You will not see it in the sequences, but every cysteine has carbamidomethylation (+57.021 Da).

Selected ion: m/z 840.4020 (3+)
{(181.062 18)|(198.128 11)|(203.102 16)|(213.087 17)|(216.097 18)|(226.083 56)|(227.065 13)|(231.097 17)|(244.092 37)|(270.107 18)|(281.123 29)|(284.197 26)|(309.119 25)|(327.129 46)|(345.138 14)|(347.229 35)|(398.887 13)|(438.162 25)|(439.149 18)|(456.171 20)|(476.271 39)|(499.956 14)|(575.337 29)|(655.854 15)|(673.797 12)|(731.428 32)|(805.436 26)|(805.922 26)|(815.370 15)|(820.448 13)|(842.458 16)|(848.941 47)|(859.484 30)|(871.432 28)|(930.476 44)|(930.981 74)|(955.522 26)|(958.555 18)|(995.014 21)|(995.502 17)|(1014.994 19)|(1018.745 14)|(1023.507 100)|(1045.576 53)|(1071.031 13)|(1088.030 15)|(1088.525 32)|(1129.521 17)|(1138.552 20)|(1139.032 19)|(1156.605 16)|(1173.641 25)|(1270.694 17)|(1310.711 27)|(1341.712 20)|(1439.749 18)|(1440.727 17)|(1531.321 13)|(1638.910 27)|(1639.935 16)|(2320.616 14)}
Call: ENTEGEYSGLEHQSVQGVVESLK
P(correct): 0.99
Molecular formula: C106H167N29O42
Theoretical neutral mass: 2518.1823 Da
Backbone bonds with an ion: 16 of 22
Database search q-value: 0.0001
Protein match: Isocitrate dehydrogenase [NAD] subunit 1, mitochondrial (ASPBRDRAFT_129332, A0A1L9UGJ5)
Neutral mass: 2518.184 Da
Stretches of unproven order: E1-N2, G5-E6, G9-L10, G17-V18, S21-K23
Annotated peaks: 203.102 [int. TE-CO], 213.087 [int. TE-H2O], 216.097 [a2], 226.083 [b2-H2O], 227.065 [b2-NH3], 231.097 [int. TE], 244.092 [b2], 327.129 [b3-H2O], 345.138 [b3], 347.229 [y3], 456.171 [b4-H2O], 476.271 [y4], 575.337 [y5], 655.854 [y12++], 731.428 [y7], 805.436 [y15++], 842.458 [y8-NH3], 848.941 [y16++], 859.484 [y8], 930.476 [y17++], 930.981 [y17++ 13C], 958.555 [y9], 1014.994 [y19-NH3++], 1023.507 [y19++], 1045.576 [y10], 1088.030 [y20++], 1088.525 [y20++ 13C], 1138.552 [y21++], 1156.605 [y11-NH3], 1173.641 [y11], 1310.711 [y12], 1439.749 [y13]

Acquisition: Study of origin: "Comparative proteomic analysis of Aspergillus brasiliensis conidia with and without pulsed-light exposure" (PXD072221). Sample organism: Aspergillus brasiliensis CBS 101740. Sample details: strain: CBS 101740; material: conidia; treatment: pulsed light; dose: 1.24 J/cm2. Peptides were generated by digestion with trypsin. The instrument was Q Exactive HF.